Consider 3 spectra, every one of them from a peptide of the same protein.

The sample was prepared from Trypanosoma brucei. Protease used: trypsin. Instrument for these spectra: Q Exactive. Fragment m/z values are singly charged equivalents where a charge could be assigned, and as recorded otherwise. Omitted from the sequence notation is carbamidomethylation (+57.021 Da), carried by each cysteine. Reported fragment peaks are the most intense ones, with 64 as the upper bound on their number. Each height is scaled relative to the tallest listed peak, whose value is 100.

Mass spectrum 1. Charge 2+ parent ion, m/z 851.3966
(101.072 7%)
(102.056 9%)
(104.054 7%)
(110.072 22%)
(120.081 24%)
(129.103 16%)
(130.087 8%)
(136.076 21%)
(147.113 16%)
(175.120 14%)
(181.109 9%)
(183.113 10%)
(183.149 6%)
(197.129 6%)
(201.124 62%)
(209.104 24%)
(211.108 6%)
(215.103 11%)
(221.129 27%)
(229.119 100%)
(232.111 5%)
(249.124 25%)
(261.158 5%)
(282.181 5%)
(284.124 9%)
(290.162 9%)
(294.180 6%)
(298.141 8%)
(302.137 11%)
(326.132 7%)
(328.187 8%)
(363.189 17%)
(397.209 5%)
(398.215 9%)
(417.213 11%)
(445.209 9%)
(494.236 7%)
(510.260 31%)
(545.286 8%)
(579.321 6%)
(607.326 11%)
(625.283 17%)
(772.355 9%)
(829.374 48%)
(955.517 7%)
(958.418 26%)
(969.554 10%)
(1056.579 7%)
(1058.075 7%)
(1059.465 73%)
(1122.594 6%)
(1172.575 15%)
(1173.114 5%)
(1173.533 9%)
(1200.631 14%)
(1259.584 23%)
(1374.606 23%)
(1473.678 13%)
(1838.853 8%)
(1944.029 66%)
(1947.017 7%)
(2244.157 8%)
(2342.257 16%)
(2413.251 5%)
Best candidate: VEVDSLTEGFDFSEK (prob. 99%)
Peaks accounted for:
(101.072 7%) (?)
(102.056 9%) (immonium E)
(104.054 7%) (?)
(110.072 22%) (?)
(120.081 24%) (immonium F)
(129.103 16%) (y1-H2O)
(130.087 8%) (y1-NH3)
(136.076 21%) (?)
(147.113 16%) (y1)
(175.120 14%) (?)
(181.109 9%) (?)
(183.113 10%) (?)
(183.149 6%) (?)
(197.129 6%) (?)
(201.124 62%) (a2)
(209.104 24%) (?)
(211.108 6%) (b2-H2O)
(215.103 11%) (internal VD)
(221.129 27%) (?)
(229.119 100%) (b2)
(232.111 5%) (?)
(249.124 25%) (?)
(261.158 5%) (?)
(282.181 5%) (?)
(284.124 9%) (internal VDS-H2O)
(290.162 9%) (?)
(294.180 6%) (?)
(298.141 8%) (?)
(302.137 11%) (internal VDS)
(326.132 7%) (?)
(328.187 8%) (b3)
(363.189 17%) (y3)
(397.209 5%) (?)
(398.215 9%) (?)
(417.213 11%) (?)
(445.209 9%) (?)
(494.236 7%) (?)
(510.260 31%) (y4)
(545.286 8%) (?)
(579.321 6%) (?)
(607.326 11%) (?)
(625.283 17%) (y5)
(772.355 9%) (y6)
(829.374 48%) (y7)
(955.517 7%) (?)
(958.418 26%) (y8)
(969.554 10%) (?)
(1056.579 7%) (?)
(1058.075 7%) (?)
(1059.465 73%) (y9)
(1122.594 6%) (?)
(1172.575 15%) (?)
(1173.114 5%) (?)
(1173.533 9%) (?)
(1200.631 14%) (?)
(1259.584 23%) (y11)
(1374.606 23%) (y12)
(1473.678 13%) (y13)
(1838.853 8%) (?)
(1944.029 66%) (?)
(1947.017 7%) (?)
(2244.157 8%) (?)
(2342.257 16%) (?)
(2413.251 5%) (?)

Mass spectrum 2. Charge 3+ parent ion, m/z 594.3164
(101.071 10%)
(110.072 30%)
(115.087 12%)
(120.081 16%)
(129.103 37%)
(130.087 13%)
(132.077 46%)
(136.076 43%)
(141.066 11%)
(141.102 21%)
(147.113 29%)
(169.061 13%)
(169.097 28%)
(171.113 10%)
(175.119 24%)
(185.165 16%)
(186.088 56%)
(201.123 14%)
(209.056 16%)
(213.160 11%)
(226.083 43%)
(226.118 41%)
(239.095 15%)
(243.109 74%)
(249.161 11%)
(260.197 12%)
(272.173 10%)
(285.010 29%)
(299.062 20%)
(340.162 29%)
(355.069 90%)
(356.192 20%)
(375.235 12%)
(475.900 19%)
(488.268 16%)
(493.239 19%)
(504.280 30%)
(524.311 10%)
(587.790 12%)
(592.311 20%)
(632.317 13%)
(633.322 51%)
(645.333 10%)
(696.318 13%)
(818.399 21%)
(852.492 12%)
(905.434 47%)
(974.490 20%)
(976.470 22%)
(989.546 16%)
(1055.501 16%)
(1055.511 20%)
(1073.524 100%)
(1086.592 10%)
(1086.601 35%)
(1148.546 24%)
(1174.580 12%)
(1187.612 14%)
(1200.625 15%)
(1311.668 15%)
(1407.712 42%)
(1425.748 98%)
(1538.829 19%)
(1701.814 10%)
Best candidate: NQLPQNPHNTIYTIK (prob. 99%)
Peaks accounted for:
(101.071 10%) (immonium Q)
(110.072 30%) (immonium H)
(115.087 12%) (?)
(120.081 16%) (?)
(129.103 37%) (y1-H2O)
(130.087 13%) (y1-NH3)
(132.077 46%) (?)
(136.076 43%) (immonium Y)
(141.066 11%) (?)
(141.102 21%) (?)
(147.113 29%) (y1)
(169.061 13%) (?)
(169.097 28%) (?)
(171.113 10%) (?)
(175.119 24%) (?)
(185.165 16%) (?)
(186.088 56%) (?)
(201.123 14%) (?)
(209.056 16%) (?)
(213.160 11%) (?)
(226.083 43%) (b2-NH3)
(226.118 41%) (?)
(239.095 15%) (?)
(243.109 74%) (b2)
(249.161 11%) (?)
(260.197 12%) (y2)
(272.173 10%) (?)
(285.010 29%) (?)
(299.062 20%) (?)
(340.162 29%) (internal PQN)
(355.069 90%) (?)
(356.192 20%) (b3)
(375.235 12%) (?)
(475.900 19%) (?)
(488.268 16%) (?)
(493.239 19%) (?)
(504.280 30%) (?)
(524.311 10%) (y4)
(587.790 12%) (?)
(592.311 20%) (y10-NH3++)
(632.317 13%) (?)
(633.322 51%) (?)
(645.333 10%) (?)
(696.318 13%) (?)
(818.399 21%) (?)
(852.492 12%) (y7)
(905.434 47%) (?)
(974.490 20%) (?)
(976.470 22%) (?)
(989.546 16%) (y8)
(1055.501 16%) (?)
(1055.511 20%) (?)
(1073.524 100%) (?)
(1086.592 10%) (y9)
(1086.601 35%) (?)
(1148.546 24%) (?)
(1174.580 12%) (?)
(1187.612 14%) (?)
(1200.625 15%) (y10)
(1311.668 15%) (y11-NH3)
(1407.712 42%) (y12-H2O)
(1425.748 98%) (y12)
(1538.829 19%) (y13)
(1701.814 10%) (?)

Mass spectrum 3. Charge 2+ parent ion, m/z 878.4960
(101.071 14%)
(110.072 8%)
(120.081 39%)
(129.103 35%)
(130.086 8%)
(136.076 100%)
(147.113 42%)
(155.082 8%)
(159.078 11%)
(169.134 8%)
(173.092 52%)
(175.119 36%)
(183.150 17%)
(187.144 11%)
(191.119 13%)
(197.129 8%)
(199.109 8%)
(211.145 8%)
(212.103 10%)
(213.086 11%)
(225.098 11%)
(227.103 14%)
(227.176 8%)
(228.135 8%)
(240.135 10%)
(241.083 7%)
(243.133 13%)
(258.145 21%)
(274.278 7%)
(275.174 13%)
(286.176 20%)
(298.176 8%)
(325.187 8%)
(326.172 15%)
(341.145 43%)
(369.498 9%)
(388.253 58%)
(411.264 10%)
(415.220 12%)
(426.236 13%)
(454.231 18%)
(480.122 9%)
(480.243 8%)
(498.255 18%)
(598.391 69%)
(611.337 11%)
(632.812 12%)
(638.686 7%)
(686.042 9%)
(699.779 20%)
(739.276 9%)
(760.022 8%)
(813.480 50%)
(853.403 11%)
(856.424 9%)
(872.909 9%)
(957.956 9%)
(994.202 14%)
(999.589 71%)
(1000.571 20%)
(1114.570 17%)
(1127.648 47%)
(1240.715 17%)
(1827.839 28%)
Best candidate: TALETLQSVTNPIIQK (prob. 99%)
Peaks accounted for:
(101.071 14%) (immonium Q)
(110.072 8%) (?)
(120.081 39%) (?)
(129.103 35%) (y1-H2O)
(130.086 8%) (y1-NH3)
(136.076 100%) (?)
(147.113 42%) (y1)
(155.082 8%) (b2-H2O)
(159.078 11%) (?)
(169.134 8%) (?)
(173.092 52%) (b2)
(175.119 36%) (?)
(183.150 17%) (internal PI-CO)
(187.144 11%) (?)
(191.119 13%) (?)
(197.129 8%) (?)
(199.109 8%) (?)
(211.145 8%) (internal PI)
(212.103 10%) (internal NP)
(213.086 11%) (?)
(225.098 11%) (?)
(227.103 14%) (?)
(227.176 8%) (internal II)
(228.135 8%) (?)
(240.135 10%) (?)
(241.083 7%) (?)
(243.133 13%) (internal LE)
(258.145 21%) (y2-NH3)
(274.278 7%) (?)
(275.174 13%) (y2)
(286.176 20%) (b3)
(298.176 8%) (?)
(325.187 8%) (internal NPI)
(326.172 15%) (?)
(341.145 43%) (?)
(369.498 9%) (?)
(388.253 58%) (y3)
(411.264 10%) (?)
(415.220 12%) (b4)
(426.236 13%) (internal TNPI)
(454.231 18%) (?)
(480.122 9%) (?)
(480.243 8%) (?)
(498.255 18%) (b5-H2O)
(598.391 69%) (y5)
(611.337 11%) (b6-H2O)
(632.812 12%) (?)
(638.686 7%) (?)
(686.042 9%) (?)
(699.779 20%) (?)
(739.276 9%) (?)
(760.022 8%) (?)
(813.480 50%) (y7)
(853.403 11%) (?)
(856.424 9%) (?)
(872.909 9%) (?)
(957.956 9%) (?)
(994.202 14%) (?)
(999.589 71%) (y9)
(1000.571 20%) (?)
(1114.570 17%) (?)
(1127.648 47%) (y10)
(1240.715 17%) (y11)
(1827.839 28%) (?)

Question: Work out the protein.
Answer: Glucose-regulated protein 78, putative (Tb11.02.5450, Q384Q5).

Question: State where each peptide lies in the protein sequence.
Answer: NQLPQNPHNTIYTIK (85-99), VEVDSLTEGFDFSEK (309-323), TALETLQSVTNPIIQK (621-636).

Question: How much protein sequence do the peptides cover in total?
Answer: 46 of 653 residues, which is 7%.